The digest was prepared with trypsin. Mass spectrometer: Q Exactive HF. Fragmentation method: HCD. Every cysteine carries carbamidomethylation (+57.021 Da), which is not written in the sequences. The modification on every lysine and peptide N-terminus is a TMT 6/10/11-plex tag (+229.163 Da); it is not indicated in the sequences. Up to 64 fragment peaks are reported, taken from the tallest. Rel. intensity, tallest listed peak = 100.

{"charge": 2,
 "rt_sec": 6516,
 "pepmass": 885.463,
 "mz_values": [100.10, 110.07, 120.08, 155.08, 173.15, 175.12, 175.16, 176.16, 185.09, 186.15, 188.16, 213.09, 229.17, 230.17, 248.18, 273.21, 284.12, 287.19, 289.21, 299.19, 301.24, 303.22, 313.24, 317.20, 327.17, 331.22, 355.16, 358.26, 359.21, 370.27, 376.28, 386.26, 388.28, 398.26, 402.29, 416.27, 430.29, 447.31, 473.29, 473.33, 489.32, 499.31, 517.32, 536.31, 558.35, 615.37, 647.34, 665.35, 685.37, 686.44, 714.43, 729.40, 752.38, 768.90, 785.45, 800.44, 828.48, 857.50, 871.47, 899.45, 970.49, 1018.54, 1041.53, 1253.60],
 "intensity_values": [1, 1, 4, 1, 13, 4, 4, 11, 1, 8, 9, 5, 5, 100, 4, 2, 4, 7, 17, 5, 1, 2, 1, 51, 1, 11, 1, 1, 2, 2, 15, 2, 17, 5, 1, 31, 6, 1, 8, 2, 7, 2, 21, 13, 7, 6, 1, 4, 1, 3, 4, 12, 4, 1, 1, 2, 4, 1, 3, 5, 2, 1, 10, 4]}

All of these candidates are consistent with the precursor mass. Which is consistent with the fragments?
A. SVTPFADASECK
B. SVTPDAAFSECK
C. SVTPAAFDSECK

Answer: B
Counting the matched b and y ions gives 9 for A, 15 for B and 9 for C.

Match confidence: 99%
Annotated peaks:
mz,ion
230.17,intact tag
317.20,b1+
416.27,b2+
517.32,b3+
289.21,a1+
388.28,a2+
376.28,y1+
536.31,y2+
729.40,b5+
1041.53,y7+
489.32,a3+
398.26,b2-H2O+
213.09,int(PD)
899.45,y5+
284.12,int(PDA)
752.38,y4+
1253.60,y9+
665.35,y3+
120.08,immonium F
871.47,b7+
499.31,b3-H2O+
800.44,b6+
970.49,y6+
355.16,int(PDAA)
647.34,y3-H2O+
358.26,y1-H2O+
1018.54,b8+
185.09,int(PD-CO)